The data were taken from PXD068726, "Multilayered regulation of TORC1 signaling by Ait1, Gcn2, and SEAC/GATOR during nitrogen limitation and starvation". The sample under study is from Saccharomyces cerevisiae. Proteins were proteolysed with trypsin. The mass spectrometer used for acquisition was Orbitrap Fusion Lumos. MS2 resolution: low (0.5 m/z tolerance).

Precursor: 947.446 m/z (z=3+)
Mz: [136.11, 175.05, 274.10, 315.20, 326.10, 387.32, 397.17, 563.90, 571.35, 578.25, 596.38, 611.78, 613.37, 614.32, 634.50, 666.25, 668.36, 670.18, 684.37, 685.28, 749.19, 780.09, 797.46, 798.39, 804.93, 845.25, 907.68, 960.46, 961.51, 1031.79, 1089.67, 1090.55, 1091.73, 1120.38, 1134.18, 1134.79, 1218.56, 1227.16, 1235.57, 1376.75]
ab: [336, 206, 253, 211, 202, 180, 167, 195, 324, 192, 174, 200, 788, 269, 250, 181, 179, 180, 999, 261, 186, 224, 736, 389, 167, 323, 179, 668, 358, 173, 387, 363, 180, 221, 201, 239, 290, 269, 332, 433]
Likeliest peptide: IC[+57.0215]SDGFRTNS[+79.9663]FVGTEEYIAPEVIR 0.35 / IC[+57.0215]SDGFRT[+79.9663]NSFVGTEEYIAPEVIR 0.25 / IC[+57.0215]S[+79.9663]DGFRTNSFVGTEEYIAPEVIR 0.20 / IC[+57.0215]S[+79.9663]DGFRTNSFVGTEEYLAPEVIR 0.15
Precursor neutral mass: 2839.316 Da
Peak labels for the first candidate: 175.05 [y1 +R], 387.32 [y3 +VI], 613.37 [y5 +PE], 684.37 [y6 +A], 797.46 [y7 +I], 960.46 [y8 +Y], 1089.67 [y9 +E], 1376.75 [y12 +GTE], 274.10 [b2 +IC[+57.0215]], 596.38 [y5-NH3], 666.25 [y6-H2O], 1134.18 [y20-H3PO4 2+], 1235.57 [y22-H3PO4 2+], 1120.38 [b10-H3PO4], 634.50 [b11-H3PO4 2+], 1218.56 [y10 or b10], 136.11 [imm(Y)], 614.32 [y5 13C], 685.28 [y6 13C], 798.39 [y7 13C], 961.51 [y8 13C]